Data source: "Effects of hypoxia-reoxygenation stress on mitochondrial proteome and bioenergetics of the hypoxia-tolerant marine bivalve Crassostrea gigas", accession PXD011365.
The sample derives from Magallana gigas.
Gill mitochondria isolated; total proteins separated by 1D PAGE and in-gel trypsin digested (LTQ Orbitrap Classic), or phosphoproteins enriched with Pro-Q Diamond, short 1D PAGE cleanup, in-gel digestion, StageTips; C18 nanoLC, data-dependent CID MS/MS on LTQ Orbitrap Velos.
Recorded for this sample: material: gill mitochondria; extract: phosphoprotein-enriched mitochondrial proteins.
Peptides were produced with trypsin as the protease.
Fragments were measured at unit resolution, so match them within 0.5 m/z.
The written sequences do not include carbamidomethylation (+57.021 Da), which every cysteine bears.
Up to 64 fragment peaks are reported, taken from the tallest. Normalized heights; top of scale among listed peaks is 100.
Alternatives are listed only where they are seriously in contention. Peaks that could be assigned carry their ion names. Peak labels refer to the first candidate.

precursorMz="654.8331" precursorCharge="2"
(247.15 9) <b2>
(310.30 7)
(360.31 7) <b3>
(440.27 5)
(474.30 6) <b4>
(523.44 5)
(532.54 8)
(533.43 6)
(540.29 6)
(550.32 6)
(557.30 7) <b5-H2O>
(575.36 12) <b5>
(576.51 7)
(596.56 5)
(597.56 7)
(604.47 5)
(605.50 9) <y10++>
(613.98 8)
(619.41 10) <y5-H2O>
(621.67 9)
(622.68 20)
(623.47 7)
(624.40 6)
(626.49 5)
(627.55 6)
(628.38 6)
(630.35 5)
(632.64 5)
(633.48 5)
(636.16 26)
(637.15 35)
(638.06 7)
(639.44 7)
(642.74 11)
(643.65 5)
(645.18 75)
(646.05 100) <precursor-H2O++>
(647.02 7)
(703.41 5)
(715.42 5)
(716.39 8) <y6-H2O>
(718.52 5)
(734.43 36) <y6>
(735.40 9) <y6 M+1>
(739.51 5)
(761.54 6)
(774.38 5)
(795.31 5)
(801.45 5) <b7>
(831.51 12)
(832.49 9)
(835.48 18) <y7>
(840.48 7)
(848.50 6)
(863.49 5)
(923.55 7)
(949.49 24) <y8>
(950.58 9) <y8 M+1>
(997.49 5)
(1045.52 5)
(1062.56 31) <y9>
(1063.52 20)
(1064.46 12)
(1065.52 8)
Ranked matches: {"VM[Oxidation]INTPEYVAR": "99%"}
PTMs: oxidation on M2 | Monoisotopic mass: 1307.6544 Da | Mass error: -2.1 ppm | Measured neutral mass: 1307.652 Da